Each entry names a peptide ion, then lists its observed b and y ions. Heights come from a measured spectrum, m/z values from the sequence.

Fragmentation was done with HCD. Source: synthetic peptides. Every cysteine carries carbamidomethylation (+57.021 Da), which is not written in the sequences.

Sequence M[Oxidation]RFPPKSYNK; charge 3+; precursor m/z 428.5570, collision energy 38
147.113 (260) [y1]
261.156 (213) [y2]
304.144 (368) [b2]
387.210 (402) [b6++]
424.219 (100) [y3]
451.212 (1000) [b3]
511.251 (277) [y4]
512.258 (59) [b8++]
639.346 (81) [y5]
736.399 (76) [y6]

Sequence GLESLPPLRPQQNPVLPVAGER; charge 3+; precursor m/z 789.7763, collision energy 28
171.113 (39) [b2]
175.119 (31) [y1]
300.155 (10) [b3]
387.187 (37) [b4]
628.341 (46) [y6]
741.425 (16) [y7]
837.476 (9) [y15++]
886.002 (62) [y16++]
934.529 (1000) [y17++]
937.547 (15) [y9]
991.071 (33) [y18++]
1034.587 (46) [y19++]

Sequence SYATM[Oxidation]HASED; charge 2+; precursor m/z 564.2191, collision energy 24
134.045 (96) [y1]
251.103 (732) [b2]
263.087 (103) [y2]
322.140 (202) [b3]
350.119 (54) [y3]
433.179 (26) [b8++]
439.171 (120) [y8++]
497.700 (197) [b9++]
520.703 (105) [y9++]
558.215 (96) [y5]
705.251 (125) [y6]
778.319 (92) [b7]
806.299 (304) [y7]
865.351 (174) [b8]
877.336 (1000) [y8]
994.393 (78) [b9]

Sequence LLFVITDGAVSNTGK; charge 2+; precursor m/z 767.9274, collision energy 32
147.113 (132) [y1]
204.134 (82) [y2]
227.175 (1000) [b2]
305.182 (151) [y3]
374.244 (799) [b3]
419.225 (207) [y4]
473.312 (232) [b4]
506.257 (447) [y5]
586.396 (46) [b5]
605.325 (235) [y6]
676.362 (103) [y7]
733.384 (414) [y8]
848.411 (330) [y9]
949.458 (923) [y10]
1062.543 (790) [y11]
1161.611 (290) [y12]
1308.679 (169) [y13]

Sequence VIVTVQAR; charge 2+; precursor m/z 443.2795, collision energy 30
175.119 (39) [y1]
213.160 (294) [b2]
237.145 (4) [y4++]
246.156 (15) [y2]
287.669 (2) [y5++]
312.228 (15) [b3]
337.203 (2) [y6++]
374.215 (50) [y3]
413.276 (5) [b4]
473.283 (113) [y4]
574.331 (414) [y5]
673.399 (1000) [y6]
786.483 (61) [y7]

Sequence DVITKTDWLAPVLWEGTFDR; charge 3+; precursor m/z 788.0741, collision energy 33
175.119 (248) [y1]
215.103 (195) [b2]
290.146 (38) [y2]
328.187 (81) [b3]
429.234 (69) [b4]
437.214 (77) [y3]
455.706 (42) [y7++]
480.245 (29) [b8++]
512.248 (25) [y8++]
536.787 (57) [b9++]
538.262 (73) [y4]
557.329 (18) [b5]
572.306 (89) [b10++]
595.283 (738) [y5]
610.309 (362) [y10++]
620.832 (50) [b11++]
645.828 (46) [y11++]
658.377 (29) [b6]
724.326 (594) [y6]
773.404 (104) [b7]
910.405 (1000) [y7]
959.483 (287) [b8]
1023.489 (665) [y8]
1072.567 (88) [b9]
1074.560 (38) [y18++]
1122.558 (180) [y9]
1143.604 (350) [b10]
1219.611 (694) [y10]
1290.648 (91) [y11]
1339.726 (73) [b12]
1452.810 (38) [b13]

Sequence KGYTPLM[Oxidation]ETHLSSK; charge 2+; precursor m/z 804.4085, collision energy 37
147.113 (371) [y1]
186.124 (125) [b2]
234.145 (467) [y2]
321.177 (1000) [y3]
349.187 (287) [b3]
434.261 (340) [y4]
450.235 (500) [b4]
571.320 (445) [y5]
579.795 (130) [y10++]
587.782 (110) [b10++]
660.372 (89) [b6]
672.367 (301) [y6]
740.361 (127) [y13++]
801.410 (178) [y7]
948.445 (133) [y8]
1037.497 (105) [b9]
1158.582 (320) [y10]
1479.715 (72) [y13]